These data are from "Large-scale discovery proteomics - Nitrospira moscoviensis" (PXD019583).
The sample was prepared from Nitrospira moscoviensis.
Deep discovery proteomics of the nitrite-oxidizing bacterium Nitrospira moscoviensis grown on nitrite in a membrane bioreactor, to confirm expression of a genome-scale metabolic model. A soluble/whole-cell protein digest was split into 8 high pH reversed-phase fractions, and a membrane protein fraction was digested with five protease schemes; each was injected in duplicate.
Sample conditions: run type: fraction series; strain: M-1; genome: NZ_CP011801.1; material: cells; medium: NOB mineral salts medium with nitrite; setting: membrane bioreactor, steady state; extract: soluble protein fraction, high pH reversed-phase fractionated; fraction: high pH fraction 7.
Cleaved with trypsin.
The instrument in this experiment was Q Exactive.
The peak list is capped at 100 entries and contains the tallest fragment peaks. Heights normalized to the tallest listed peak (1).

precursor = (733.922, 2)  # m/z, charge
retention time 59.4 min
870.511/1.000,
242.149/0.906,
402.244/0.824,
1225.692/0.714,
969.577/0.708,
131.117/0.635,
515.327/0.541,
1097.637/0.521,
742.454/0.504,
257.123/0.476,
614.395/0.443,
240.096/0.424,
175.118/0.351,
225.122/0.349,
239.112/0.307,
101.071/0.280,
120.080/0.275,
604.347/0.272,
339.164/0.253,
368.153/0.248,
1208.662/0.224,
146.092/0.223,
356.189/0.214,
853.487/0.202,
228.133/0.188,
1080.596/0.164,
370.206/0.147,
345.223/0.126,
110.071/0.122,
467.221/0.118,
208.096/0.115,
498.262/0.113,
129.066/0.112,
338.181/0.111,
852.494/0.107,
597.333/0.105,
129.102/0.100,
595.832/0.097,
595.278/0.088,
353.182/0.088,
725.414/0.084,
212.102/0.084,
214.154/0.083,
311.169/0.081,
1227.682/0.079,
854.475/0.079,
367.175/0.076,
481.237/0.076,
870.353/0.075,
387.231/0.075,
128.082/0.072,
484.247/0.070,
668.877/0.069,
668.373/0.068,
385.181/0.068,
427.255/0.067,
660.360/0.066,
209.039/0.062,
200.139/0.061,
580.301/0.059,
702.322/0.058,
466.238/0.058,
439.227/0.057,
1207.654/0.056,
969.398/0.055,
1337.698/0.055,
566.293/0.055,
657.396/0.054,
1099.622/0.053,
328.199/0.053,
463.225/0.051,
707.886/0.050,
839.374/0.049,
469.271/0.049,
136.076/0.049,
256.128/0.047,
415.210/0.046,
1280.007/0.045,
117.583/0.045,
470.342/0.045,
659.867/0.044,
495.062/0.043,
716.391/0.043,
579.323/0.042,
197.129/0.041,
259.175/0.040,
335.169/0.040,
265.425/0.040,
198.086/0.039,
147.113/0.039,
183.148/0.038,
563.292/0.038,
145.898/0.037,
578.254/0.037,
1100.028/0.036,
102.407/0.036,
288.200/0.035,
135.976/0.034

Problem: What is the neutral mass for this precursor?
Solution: In daltons, 1465.829, from (m/z − 1.00728) × 2.

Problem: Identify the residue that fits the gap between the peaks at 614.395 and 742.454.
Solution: A residue mass of 128.059, that of glutamine (Q), matches the observed gap of 128.059.

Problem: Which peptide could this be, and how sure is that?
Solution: LQQQVQQVIGGLR
How sure: 99%

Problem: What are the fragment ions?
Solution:
| m/z | ion |
|---|---|
| 175.118 | y1 |
| 288.200 | y2 |
| 345.223 | y3 |
| 402.244 | y4 |
| 515.327 | y5 |
| 614.395 | y6 |
| 742.454 | y7 |
| 870.511 | y8 |
| 969.577 | y9 |
| 1097.637 | y10 |
| 1225.692 | y11 |
| 242.149 | b2 |
| 370.206 | b3 |
| 498.262 | b4 |
| 597.333 | b5 |
| 328.199 | y3-NH3 |
| 853.487 | y8-NH3 |
| 1208.662 | y11-NH3 |
| 225.122 | b2-NH3 |
| 353.182 | b3-NH3 |
| 481.237 | b4-NH3 |
| 579.323 | b5-H2O |
| 580.301 | b5-NH3 |
| 214.154 | a2 |
| 725.414 | precursor-NH3 2+ |
| 200.139 | QV-CO internal |
| 228.133 | QV internal |
| 257.123 | QQ internal |
| 356.189 | QQV internal |
| 385.181 | QQQ internal |
| 469.271 | QQVI internal |
| 484.247 | QQQV internal |
| 101.071 | Q immonium |

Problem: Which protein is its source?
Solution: Uncharacterized protein (NITMOv2_1149, A0A0K2G9G4), residues 86 to 98.

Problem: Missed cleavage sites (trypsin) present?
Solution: No, none.

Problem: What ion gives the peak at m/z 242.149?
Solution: For m/z 242.149, the assignment is b2: the first 2 residues (LQ), charge 1+.

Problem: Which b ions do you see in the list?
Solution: b2, b3, b4 and b5.